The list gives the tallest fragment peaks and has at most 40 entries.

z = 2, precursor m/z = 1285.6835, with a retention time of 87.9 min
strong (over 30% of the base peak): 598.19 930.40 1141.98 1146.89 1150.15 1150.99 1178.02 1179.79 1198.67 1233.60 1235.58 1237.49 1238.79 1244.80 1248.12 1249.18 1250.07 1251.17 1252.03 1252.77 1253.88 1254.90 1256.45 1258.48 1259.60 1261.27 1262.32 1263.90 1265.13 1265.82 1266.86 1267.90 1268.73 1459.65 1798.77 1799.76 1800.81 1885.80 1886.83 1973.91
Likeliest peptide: [+57.0215]-TIGGVISSPELAEDLTGTEILLER
Conf.: possible, 40%
Close rivals: something unlisted (possible, 60%)
Marked peaks: b6 = 598.19 | y8 = 930.40 | y22++ = 1150.15 | y11 = 1259.60 | y13 = 1459.65 | y16 or b18 = 1798.77 | y17 = 1885.80 | y17 13C = 1886.83

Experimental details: Proteins were cut into peptides with trypsin. Spectra were acquired by CID fragmentation. Fragments were measured at unit resolution, so match them within 0.5 m/z.